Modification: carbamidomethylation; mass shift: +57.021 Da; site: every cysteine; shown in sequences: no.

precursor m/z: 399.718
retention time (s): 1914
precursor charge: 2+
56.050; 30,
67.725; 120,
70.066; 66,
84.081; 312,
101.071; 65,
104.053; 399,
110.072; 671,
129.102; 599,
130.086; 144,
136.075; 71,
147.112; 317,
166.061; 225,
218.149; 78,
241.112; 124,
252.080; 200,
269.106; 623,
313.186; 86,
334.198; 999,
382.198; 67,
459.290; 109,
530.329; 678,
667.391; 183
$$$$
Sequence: MHALQAK (near certain, 99%)
Formula: C34H59N11O9S; Calculated mass: 797.4218 Da; Explained intensity: 87%; Backbone bonds with an ion: 5 of 6; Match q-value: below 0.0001; Protein: Deoxyuridine 5'-triphosphate nucleotidohydrolase (dut, Q88C95); Location: 1-7; Precursor neutral mass: 797.421 Da; Stretches of unproven order: L4-Q5
What each peak is: {"imm. K-NH3": 84.08, "imm. Q": 101.07, "imm. M": 104.05, "imm. H": 110.07, "y1-H2O": 129.10, "y1-NH3": 130.09, "y1": 147.11, "y2": 218.15, "a2": 241.11, "b2": 269.11, "int. ALQ": 313.19, "y6++": 334.20, "y4": 459.29, "y5": 530.33, "y6": 667.39}

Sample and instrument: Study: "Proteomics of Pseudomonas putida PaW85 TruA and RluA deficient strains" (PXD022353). Species sampled: Pseudomonas putida KT2440. The sample: strain: PaW85 (KT2440 isogenic); material: whole cells; genotype: wild type; medium: M9 glucose + casamino acids; time: mid-log phase. The enzyme used for digestion was trypsin. The experiment used LTQ Orbitrap XL as its mass spectrometer.